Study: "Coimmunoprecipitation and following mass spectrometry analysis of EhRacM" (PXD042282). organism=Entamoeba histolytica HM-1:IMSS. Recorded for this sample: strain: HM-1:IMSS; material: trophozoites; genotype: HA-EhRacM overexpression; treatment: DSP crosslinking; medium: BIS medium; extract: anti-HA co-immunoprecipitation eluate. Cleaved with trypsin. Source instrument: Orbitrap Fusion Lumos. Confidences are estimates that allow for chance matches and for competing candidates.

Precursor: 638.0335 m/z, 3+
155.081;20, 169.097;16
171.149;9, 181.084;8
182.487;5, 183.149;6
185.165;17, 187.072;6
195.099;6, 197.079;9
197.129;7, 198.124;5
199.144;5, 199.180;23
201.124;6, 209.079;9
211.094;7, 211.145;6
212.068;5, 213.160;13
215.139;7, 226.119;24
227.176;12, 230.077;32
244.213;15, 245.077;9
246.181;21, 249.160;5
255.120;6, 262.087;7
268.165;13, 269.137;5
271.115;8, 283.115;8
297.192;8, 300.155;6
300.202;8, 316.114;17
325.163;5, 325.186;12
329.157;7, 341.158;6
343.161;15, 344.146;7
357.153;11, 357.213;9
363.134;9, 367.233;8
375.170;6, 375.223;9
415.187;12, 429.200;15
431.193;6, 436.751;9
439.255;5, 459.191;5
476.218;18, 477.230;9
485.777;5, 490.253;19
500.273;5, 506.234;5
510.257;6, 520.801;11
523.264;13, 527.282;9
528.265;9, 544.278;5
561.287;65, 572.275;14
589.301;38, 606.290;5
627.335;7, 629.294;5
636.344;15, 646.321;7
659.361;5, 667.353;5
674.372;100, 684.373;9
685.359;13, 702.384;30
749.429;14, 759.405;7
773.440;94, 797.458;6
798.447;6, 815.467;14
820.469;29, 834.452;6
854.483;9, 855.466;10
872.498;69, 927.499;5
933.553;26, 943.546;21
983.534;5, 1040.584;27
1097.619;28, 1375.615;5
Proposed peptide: LLTNM(ox)LIGPAVVLADEVK (high)
Modified residues: oxidation on M5
Molecular formula: C86H150N20O26S
Mass error: +1.9 ppm
Explained intensity: 67%
Cleavages seen: 13 of 17
Source protein: Arp2/3 complex 34 kDa subunit (EHI_091250, C4M782)
Residues the ladder does not order: T3-M5, V17-K18
Interpreted peaks:
int(GP) 155.081
int(PA) 169.097
int(VV-CO) 171.149
int(VL-CO) 185.165
int(AD) 187.072
int(LT-H2O) 197.129
int(VV) 199.144
a2+ 199.180
int(VL) 213.160
int(LT) 215.139
int(GPA) 226.119
b2+ 227.176
int(DE) 245.077
y2+ 246.181
int(NM(ox)) 262.087
int(IGP) 268.165
int(LAD) 300.155
int(ADE) 316.114
int(GPAV) 325.186
int(DEV) 344.146
y3-H2O+ 357.213
int(TNM(ox)) 363.134
int(PAVV) 367.233
int(NM(ox)L) 375.170
y3+ 375.223
int(LADE) 429.200
int(LTNM(ox)) 476.218
y4+ 490.253
y10++ 520.801
y5+ 561.287
b5-NH3+ 572.275
b5+ 589.301
y6+ 674.372
b6-H2O+ 684.373
b6-NH3+ 685.359
b6+ 702.384
y7+ 773.440
b7-H2O+ 797.458
b7-NH3+ 798.447
b7+ 815.467
y16-H2O++ 834.452
b8-H2O+ 854.483
b8-NH3+ 855.466
b8+ 872.498
y9+ 943.546
b10+ 1040.584
y11+ 1097.619